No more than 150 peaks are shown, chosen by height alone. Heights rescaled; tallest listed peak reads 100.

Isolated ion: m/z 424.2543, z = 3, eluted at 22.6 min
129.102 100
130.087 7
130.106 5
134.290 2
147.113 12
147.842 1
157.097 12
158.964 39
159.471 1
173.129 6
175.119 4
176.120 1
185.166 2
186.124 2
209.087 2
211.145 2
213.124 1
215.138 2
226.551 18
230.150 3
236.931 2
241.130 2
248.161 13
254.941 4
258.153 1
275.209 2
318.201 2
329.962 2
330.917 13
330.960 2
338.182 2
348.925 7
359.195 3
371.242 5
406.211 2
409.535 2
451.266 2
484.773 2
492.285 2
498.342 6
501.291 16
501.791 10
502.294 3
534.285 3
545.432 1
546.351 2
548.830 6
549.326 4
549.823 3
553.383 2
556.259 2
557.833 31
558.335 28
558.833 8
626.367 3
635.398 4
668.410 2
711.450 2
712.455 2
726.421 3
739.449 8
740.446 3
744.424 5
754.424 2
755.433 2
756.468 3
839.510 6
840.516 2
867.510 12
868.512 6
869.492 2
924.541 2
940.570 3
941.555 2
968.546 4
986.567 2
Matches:
#1 GVLTRPLSAQTK (prob. 99%)
Molecular formula: C55H99N17O17; Calculated mass: 1269.7405 Da; Backbone bonds with an ion: 6 of 11; Protein: NADP-dependent oxidoreductase domain-containing protein (FOMPIDRAFT_1026259, S8DNT8); Protein positions: 241-252; Order not shown by the fragments: G1-V2, T4-R5, P6-L7, S8-Q10
Interpreted peaks: 147.11 y1; 248.16 y2; 534.29 y5; 744.42 y7; 501.29 y9^2; 557.83 y10^2; 157.10 b2; 130.09 y1-NH3; 230.15 y2-H2O; 359.20 y3-NH3; 726.42 y7-H2O; 492.29 y9-H2O^2; 548.83 y10-H2O^2; 129.10 a2; 211.15 internal PL; 215.14 internal LT; 371.24 internal LTR; 130.11 a2 isotope; 501.79 y9^2 isotope; 502.29 y9^2 2nd isotope; 558.34 y10^2 isotope; 558.83 y10^2 2nd isotope

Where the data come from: Sample: Fomitopsis pinicola. Shotgun proteomics compared the brown-rot fungus Fomitopsis pinicola grown in solid-state culture on pine wood under normoxia (air) and anoxia (nitrogen). The aim was to characterise the molecular changes, including wood-degrading enzymes, induced by each atmosphere. Digestion: trypsin. The instrument used was Orbitrap Exploris 480.